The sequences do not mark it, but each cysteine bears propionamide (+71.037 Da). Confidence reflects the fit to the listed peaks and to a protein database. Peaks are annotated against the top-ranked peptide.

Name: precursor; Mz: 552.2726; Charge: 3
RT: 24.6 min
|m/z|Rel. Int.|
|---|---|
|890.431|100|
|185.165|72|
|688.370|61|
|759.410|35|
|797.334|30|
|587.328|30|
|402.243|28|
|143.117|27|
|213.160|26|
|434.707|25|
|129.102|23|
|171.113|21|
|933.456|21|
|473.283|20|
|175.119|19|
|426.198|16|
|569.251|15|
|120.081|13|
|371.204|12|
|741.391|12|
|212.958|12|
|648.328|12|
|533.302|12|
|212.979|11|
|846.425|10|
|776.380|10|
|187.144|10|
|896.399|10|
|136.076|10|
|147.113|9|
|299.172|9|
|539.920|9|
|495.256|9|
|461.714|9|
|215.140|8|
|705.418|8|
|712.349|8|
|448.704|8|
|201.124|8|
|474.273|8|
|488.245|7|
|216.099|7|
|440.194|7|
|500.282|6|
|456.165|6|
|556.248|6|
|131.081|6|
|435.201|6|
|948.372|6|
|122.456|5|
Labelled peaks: y1 +R = 175.12; y4 +GGL = 402.24; y5 +A = 473.28; y6 +N = 587.33; y7 +T = 688.37; y8 +A = 759.41; b4 = 456.17; b5 +I = 569.25; b8 +GGN = 797.33; b9 +V = 896.40; b9^2 = 448.70; y8-H2O = 741.39; y8-H2O^2 = 371.20; b9-NH3^2 = 440.19; internal AGGL = 299.17
Candidate peptides:
#1 GSCHIGGNVATNAGGLR - confident, 99%
Modifications: only the fixed ones
Calculated mass: 1653.8005 Da
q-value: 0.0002
Taxon: Bos taurus
Measured neutral mass: 1653.796 Da

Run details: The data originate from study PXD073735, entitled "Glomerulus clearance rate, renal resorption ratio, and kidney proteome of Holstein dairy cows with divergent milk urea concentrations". Sample from Bos taurus. Experimental condition: strain: German Holstein; material: kidney cortex and medulla; medium: total mixed ration, 15% crude protein. The digest was prepared with trypsin. For these measurements the instrument was Q Exactive HF.